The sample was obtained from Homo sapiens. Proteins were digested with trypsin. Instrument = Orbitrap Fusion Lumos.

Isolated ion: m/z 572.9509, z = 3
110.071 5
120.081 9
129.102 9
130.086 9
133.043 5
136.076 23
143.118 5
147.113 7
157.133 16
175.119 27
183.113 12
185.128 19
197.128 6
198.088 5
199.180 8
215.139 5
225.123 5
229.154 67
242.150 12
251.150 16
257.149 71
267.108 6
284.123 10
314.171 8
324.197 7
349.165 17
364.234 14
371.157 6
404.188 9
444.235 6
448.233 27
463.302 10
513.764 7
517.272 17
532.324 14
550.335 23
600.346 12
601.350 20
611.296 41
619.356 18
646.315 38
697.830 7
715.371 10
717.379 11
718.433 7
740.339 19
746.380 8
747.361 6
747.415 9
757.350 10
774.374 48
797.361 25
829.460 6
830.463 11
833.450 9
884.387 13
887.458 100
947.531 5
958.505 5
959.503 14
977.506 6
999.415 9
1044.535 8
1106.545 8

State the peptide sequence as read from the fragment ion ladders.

The 3+ precursor at m/z 572.9509 corresponds to a neutral mass of 1715.831 Da.

y series, C-terminal residue first, counted from water plus a proton (19.018):
y1 175.119: +156.101 = R
y 349.165: +174.046 = perhaps S + S
y 448.233: +99.068 = V
y 611.296: +163.063 = Y
y 740.339: +129.043 = E
y 797.361: +57.022 = G
y 884.387: +87.026 = S
y 999.415: +115.028 = D
The whole peptide (MH+) lies 717.42 above the last y ion, matching a gap that this step does not resolve

We read the b series from the N-terminus, starting from a proton (1.007):
b2 251.150: +250.143 = possibly H + L/I
b3 364.234: +113.084 = L/I
b4 463.302: +99.068 = V
b5 550.335: +87.033 = S
b 833.450: +283.115 = possibly P + W
b 977.506: +144.056 = possibly G + S
b 1106.545: +129.039 = E

The complement of y 999.415 lies 168.10 from b 550.335: possibly A + P

Combined: [250.143]LVS[168.10]DSGEYV[174.046]R. These steps give only the mass of each gap. L stands for leucine or isoleucine, which have the same mass.

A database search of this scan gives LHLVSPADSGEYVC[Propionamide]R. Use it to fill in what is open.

- LH: calculated 250.143, observed 250.143
- PA: calculated 168.090, observed 168.10
- C[Propionamide]: calculated 174.046, observed 174.046
Its calculated mass is 1715.830 Da, and the precursor gives 1715.831.

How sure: 0.90
Fragment assignments: 175.12 [y1 +R], 349.17 [y2 +C[Propionamide]], 448.23 [y3 +V], 611.30 [y4 +Y], 740.34 [y5 +E], 797.36 [y6 +G], 884.39 [y7 +S], 999.42 [y8 +D], 251.15 [b2 +LH], 364.23 [b3 +L], 463.30 [b4 +V], 550.34 [b5 +S], 324.20 [b6(2+) +P], 833.45 [b8 +AD], 977.51 [b10 +SG], 1106.55 [b11 +E], 532.32 [b5-18], 284.12 [int. PAD], 371.16 [int. SPAD], 110.07 [immonium H], 136.08 [immonium Y]